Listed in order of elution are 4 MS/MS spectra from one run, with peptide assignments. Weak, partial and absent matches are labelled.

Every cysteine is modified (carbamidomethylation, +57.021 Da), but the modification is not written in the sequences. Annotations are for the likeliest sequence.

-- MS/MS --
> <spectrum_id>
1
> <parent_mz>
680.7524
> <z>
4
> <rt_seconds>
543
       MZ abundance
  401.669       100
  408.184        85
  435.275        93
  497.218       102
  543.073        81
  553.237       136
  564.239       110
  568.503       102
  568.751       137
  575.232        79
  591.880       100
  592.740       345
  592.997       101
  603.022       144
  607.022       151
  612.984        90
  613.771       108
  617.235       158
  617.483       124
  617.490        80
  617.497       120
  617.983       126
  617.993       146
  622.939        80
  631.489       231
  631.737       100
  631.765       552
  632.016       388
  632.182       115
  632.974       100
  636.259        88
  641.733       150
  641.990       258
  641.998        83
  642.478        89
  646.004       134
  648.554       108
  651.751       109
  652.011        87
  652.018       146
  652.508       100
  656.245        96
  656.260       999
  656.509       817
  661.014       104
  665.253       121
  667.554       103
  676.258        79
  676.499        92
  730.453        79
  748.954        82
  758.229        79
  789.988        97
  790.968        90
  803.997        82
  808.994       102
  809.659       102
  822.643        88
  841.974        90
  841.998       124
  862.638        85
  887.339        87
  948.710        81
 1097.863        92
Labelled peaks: -
Best hit: no peptide assigned

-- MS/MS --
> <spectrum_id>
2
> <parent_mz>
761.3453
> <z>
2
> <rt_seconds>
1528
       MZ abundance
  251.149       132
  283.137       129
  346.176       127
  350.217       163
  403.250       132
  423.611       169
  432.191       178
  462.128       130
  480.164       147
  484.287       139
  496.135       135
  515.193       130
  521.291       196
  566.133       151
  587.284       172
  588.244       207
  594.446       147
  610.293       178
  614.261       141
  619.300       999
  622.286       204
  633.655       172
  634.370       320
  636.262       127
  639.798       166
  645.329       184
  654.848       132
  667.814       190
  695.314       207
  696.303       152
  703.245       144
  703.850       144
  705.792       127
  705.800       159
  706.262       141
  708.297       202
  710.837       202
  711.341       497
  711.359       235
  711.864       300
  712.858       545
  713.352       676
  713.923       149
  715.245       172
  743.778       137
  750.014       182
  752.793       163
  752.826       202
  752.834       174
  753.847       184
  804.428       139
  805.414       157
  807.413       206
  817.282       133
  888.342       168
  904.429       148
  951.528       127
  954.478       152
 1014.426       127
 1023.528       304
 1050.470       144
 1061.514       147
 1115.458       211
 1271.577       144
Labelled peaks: b2 +LH = 251.149; b3 +V = 350.217; b5 +GN = 521.291; b6 +I = 634.370; y12-H2O^2 = 695.314; b10-H3PO4 = 1061.514; precursor-H3PO4^2 = 711.864
Best hit: LHVGNIS(ph)PTCTNK selected as M+1
Probability: 30%
Also possible: LHVGNISPT(ph)CTN(deam)K [15%]; LHVGNISPT(ph)CTNK selected as M+1 [5%]

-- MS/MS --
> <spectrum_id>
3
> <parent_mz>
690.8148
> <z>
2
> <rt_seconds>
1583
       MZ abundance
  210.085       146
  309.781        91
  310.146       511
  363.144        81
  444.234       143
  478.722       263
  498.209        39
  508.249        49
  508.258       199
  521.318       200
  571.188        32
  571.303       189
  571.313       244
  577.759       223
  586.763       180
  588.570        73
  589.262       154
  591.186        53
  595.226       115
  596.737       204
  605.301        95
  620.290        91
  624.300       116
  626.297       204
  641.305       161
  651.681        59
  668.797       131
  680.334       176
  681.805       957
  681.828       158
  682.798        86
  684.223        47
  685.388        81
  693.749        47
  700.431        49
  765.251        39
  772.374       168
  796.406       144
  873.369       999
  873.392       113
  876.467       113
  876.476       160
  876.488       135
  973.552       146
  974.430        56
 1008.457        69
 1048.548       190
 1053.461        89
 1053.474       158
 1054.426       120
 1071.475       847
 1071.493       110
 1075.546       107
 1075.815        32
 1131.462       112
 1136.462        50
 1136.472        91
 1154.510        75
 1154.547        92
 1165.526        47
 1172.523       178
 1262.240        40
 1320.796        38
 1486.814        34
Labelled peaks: y7 = 873.369; y8 +T = 974.430; y9 +P = 1071.475; y10 +T = 1172.523; y10^2 = 586.763; b3 +AHT = 310.146; b5 +PT = 508.249; b6 +P = 605.301; y9-H2O = 1053.461; y9-NH3 = 1054.426; y10-H2O = 1154.510; y10-H2O^2 = 577.759; b10-H2O = 1131.462; precursor-H2O^2 = 681.805
Best hit: AHTPTPGIY(ph)MGR
Probability: 65%
Also possible: none

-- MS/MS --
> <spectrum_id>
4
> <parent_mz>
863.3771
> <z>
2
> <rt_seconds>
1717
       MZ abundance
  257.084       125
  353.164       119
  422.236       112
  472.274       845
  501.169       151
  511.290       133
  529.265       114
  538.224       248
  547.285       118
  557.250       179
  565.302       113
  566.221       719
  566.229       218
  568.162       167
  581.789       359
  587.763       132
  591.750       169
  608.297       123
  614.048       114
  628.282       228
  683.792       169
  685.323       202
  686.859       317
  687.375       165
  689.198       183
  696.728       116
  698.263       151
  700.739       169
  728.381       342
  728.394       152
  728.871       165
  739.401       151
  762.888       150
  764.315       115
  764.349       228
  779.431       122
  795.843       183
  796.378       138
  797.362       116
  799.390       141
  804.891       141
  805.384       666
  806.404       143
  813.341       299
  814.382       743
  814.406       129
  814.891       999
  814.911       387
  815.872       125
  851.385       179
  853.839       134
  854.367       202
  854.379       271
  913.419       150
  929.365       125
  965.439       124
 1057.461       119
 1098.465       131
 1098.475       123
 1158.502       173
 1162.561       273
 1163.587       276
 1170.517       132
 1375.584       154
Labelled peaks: y4 = 472.274; y7 +SSS(ph) = 813.341; y10 +GID = 1098.475; b6 = 557.250; b7 +A = 628.282; b10 +GID = 913.419; precursor-H3PO4^2 = 814.382; precursor-H2O^2 = 854.367; precursor-H3PO4^2+i = 814.891
Best hit: HGGTGFAGIDSSS(ph)PEVK
Probability: 45%
Also possible: HGGTGFAGIDS(ph)SSPEVK [10%]; HGGTGFAGIDSS(ph)SPEVK [5%]

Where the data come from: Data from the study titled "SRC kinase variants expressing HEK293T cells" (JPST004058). The sample was sourced from Homo sapiens. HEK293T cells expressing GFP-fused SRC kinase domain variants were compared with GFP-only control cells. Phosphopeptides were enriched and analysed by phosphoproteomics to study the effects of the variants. Experimental condition: strain: HEK293T; material: cell lysate; extract: TiO2 phosphopeptide enrichment. The proteins underwent trypsin digestion.